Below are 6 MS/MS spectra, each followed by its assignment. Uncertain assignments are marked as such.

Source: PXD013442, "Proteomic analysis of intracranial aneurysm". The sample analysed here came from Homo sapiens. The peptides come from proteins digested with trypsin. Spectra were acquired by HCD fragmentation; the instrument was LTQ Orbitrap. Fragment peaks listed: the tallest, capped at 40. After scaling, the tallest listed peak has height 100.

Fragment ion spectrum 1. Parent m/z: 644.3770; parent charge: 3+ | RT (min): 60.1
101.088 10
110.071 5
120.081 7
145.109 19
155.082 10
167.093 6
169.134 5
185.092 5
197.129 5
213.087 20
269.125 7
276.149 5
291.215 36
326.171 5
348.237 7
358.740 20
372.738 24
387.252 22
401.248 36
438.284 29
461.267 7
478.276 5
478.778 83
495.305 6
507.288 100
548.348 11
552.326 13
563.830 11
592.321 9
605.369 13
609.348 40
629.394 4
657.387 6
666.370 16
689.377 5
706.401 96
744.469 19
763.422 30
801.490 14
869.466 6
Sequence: (+144.10)-MK(+144.10)PVPD(+57.02)LVPGNFK(+144.10)
Match confidence: 0.60
Alternatives: (+144.10)-M(+57.02)K(+144.10)PVPDLVPGNFK(+144.10) (0.10)
Too few site-determining ions to place the modification firmly.
What each peak is (best match):
immonium F: 120.081
cleaved tag: 145.109
int. PG: 155.082
int. PV-CO: 169.134
int. PV: 197.129
int. PGN: 269.125
b1+: 276.149
y1+: 291.215
b4++: 372.738
y2+: 438.284
b6++: 507.288
b2+: 548.348
y3+: 552.326
b7++: 563.830
y4-NH3+: 592.321
y4+: 609.348
y5-NH3+: 689.377
y5+: 706.401
b4+: 744.469

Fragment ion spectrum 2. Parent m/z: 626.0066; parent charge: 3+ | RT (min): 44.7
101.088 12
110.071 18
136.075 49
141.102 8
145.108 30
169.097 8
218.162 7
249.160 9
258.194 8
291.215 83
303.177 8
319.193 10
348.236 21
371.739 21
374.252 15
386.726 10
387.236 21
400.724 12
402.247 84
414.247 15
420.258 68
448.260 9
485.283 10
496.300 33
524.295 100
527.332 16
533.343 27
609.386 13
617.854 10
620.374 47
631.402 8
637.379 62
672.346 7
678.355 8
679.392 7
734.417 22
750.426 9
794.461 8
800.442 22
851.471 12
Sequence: (+144.10)-LEHLYLNN(+0.98)NSIEK(+144.10)
Match confidence: 0.60
Alternatives: (+144.10)-LEHLYLN(+0.98)NNSIEK(+144.10) (0.30)
Too few site-determining ions to place the modification firmly.
What each peak is (best match):
immonium H: 110.071
immonium Y: 136.075
cleaved tag: 145.108
b1+: 258.194
y1+: 291.215
b4++: 319.193
b2+: 387.236
b5++: 400.724
y2-H2O+: 402.247
y2+: 420.258
b6-H2O++: 448.260
a3+: 496.300
b3+: 524.295
y3+: 533.343
a4+: 609.386
y4+: 620.374
b4+: 637.379
b10++: 672.346
y5+: 734.417
b5+: 800.442

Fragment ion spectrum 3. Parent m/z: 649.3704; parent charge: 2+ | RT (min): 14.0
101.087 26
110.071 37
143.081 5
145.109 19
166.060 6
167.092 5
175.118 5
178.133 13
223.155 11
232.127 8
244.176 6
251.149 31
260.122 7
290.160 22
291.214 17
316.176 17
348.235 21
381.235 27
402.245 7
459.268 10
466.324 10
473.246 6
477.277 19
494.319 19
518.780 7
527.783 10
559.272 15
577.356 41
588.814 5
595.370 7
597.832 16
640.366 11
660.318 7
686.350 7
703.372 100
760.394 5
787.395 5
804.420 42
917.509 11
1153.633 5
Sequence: (+144.10)-VHLTPEE(+57.02)K(+144.10)
Match confidence: 0.75
Alternatives: none in contention
What each peak is:
immonium H: 110.071
cleaved tag: 145.109
int. HL-CO: 223.155
b1+: 244.176
int. HL: 251.149
y1+: 291.214
b2+: 381.235
y2-H2O+: 459.268
a3+: 466.324
y2+: 477.277
b3+: 494.319
y7-H2O++: 518.780
y7++: 527.783
b4-H2O+: 577.356
b4+: 595.370
prec-H2O++: 640.366
y4-NH3+: 686.350
y4+: 703.372
y5-NH3+: 787.395
y5+: 804.420
y6+: 917.509

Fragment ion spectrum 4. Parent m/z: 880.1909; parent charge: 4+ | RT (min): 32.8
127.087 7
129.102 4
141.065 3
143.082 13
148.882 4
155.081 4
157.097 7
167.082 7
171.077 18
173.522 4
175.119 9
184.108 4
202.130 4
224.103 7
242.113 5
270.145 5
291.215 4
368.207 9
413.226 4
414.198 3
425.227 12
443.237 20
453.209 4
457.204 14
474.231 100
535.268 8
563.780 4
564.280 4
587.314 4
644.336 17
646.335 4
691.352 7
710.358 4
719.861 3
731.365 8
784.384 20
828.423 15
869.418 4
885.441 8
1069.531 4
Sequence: (+144.10)-GPSGPP(+15.99)GP(+15.99)DGNK(+144.10)GEP(+15.99)GVVGAVGTAGPSGPSGLP(+15.99)GER
Match confidence: 0.35
Alternatives: none in contention
What each peak is:
int. GP-CO: 127.087
int. GV-CO: 129.102
int. P(+15.99)G-CO: 143.082
int. GP: 155.081
int. GV: 157.097
int. P(+15.99)G: 171.077
y1+: 175.119
b1+: 202.130
int. PSG-H2O: 224.103
int. PSG: 242.113
int. P(+15.99)GV: 270.145
b3-H2O+: 368.207
b4-H2O+: 425.227
b4+: 443.237
y4-NH3+: 457.204
y4+: 474.231
y11++: 535.268
y12++: 563.780
y12++ iso1: 564.280
y5+: 587.314
y6+: 644.336
b12++: 691.352
b7+: 710.358
b13++: 719.861
y7+: 731.365
b14++: 784.384
y8+: 828.423
b16++: 869.418
y9+: 885.441
y11+: 1069.531

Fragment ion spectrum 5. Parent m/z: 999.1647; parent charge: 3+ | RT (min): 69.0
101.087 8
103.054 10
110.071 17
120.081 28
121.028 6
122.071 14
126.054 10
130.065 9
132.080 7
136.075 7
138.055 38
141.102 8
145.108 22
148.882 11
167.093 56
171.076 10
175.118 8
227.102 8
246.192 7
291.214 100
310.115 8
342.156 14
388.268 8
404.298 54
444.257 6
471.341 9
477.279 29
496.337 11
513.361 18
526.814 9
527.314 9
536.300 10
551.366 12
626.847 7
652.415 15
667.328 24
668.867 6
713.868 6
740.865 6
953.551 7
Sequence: (+144.10)-LVRPEVDVMC(+57.02)TAFH(+57.02)DNEETFLK(+144.10)
Match confidence: 0.25
Alternatives: (+144.10)-LVRPEVDVMC(+57.02)TAFHDNE(+57.02)ETFLK(+144.10) (0.05); (+144.10)-LVRPEVDVMC(+57.02)TAFHDNEE(+57.02)TFLK(+144.10) (0.05)
Too few site-determining ions to place the modification firmly.
What each peak is (best match):
immonium H: 110.071
immonium F: 120.081
cleaved tag: 145.108
int. PE: 227.102
y1+: 291.214
int. H(+57.02)D: 310.115
int. FH(+57.02): 342.156
y2+: 404.298
b7++: 477.279
b3-NH3+: 496.337
b3+: 513.361
b8++: 526.814
b8++ iso1: 527.314
y3+: 551.366
y4+: 652.415
y9++: 667.328
b11-H2O++: 713.868
y10++: 740.865
b7+: 953.551

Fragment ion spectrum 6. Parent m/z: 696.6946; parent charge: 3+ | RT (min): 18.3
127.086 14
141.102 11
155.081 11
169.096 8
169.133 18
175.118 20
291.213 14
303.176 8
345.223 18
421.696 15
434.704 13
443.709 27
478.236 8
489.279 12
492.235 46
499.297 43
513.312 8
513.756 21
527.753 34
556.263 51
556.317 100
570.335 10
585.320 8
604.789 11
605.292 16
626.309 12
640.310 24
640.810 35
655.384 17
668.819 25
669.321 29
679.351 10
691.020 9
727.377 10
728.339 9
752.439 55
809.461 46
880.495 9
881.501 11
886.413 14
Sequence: (+144.10)-SGD(-18.01)RGETGPAGPAGPVGPVGAR
Match confidence: 0.40
Alternatives: (+144.10)-SGDRGE(-18.01)TGPAGPAGPVGPVGAR (0.30); (+144.10)-S(-18.01)GDRGETGPAGPAGPVGPVGAR (0.15)
Too few site-determining ions to place the modification firmly.
What each peak is (best match):
int. GP-CO: 127.086
int. PA-CO: 141.102
int. GP: 155.081
int. PA: 169.096
y1+: 175.118
y3+: 303.176
b8-H2O++: 434.704
b8++: 443.709
y11++: 489.279
b9++: 492.235
y5+: 499.297
b10++: 527.753
b11++: 556.263
y6+: 556.317
b12++: 604.789
b12++ iso1: 605.292
b13++: 640.310
b13++ iso1: 640.810
y7+: 655.384
b14++: 668.819
b14++ iso1: 669.321
prec-NH3+++: 691.020
b6+: 728.339
y8+: 752.439
y9+: 809.461
y10+: 880.495
b8+: 886.413